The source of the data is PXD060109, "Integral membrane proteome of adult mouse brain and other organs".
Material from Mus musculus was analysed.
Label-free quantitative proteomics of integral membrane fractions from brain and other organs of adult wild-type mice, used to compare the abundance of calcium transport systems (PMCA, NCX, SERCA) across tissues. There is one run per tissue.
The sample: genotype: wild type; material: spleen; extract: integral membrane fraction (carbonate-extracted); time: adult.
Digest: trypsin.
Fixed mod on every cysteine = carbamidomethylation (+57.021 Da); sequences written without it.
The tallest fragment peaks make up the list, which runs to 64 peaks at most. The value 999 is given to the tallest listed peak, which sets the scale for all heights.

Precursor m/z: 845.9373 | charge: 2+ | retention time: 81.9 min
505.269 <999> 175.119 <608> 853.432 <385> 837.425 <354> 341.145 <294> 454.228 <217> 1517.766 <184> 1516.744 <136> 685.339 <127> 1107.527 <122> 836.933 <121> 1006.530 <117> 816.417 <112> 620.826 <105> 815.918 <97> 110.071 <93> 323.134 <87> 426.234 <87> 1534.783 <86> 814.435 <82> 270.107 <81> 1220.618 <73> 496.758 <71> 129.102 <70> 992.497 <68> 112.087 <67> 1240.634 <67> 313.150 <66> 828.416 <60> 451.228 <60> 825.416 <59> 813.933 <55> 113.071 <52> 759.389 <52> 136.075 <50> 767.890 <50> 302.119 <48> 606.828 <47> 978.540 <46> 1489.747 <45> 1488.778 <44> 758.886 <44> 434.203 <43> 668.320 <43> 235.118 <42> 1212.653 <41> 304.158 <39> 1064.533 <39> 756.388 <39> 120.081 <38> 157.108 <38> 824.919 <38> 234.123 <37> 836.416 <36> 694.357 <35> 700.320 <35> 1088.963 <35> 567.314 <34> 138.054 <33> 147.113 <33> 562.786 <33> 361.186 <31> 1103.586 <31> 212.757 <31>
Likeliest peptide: (-17.03)-QASALIDRPAPHFER (prob. 99%)
Mods: cyclisation to pyroglutamate on the N-terminus | Molecular formula: C75H115N23O22 | Calculated mass: 1689.8587 Da | Mass error: +0.8 ppm | Share of listed intensity explained: 78% | Backbone bonds with an ion: 12 of 14 | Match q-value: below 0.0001 | Precursor neutral mass: 1689.860 Da | Order not shown by the fragments: Q1-S3
Ions assigned:
- imm(H), 110.071
- imm(R-NH3), 112.087
- imm(F), 120.081
- y1-H2O, 157.108
- y1, 175.119
- int PH, 235.118
- b3, 270.107
- y2, 304.158
- a4, 313.150
- b4-H2O, 323.134
- b4, 341.145
- a5, 426.234
- y3-NH3, 434.203
- y3, 451.228
- b5, 454.228
- y8-NH3++, 496.758
- y8++, 505.269
- y9++, 562.786
- b6, 567.314
- b12++, 620.826
- y5-NH3, 668.320
- y5, 685.339
- b13++, 694.357
- y6, 756.388
- b14++, 758.886
- b14++ isotope, 759.389
- y7-NH3, 836.416
- p-H2O++, 836.933
- p-NH3++, 837.425
- y7, 853.432
- a10, 978.540
- y8-NH3, 992.497
- b10, 1006.530
- b11, 1103.586
- y9-NH3, 1107.527
- a12, 1212.653
- y10-NH3, 1220.618
- b12, 1240.634
- b14, 1516.744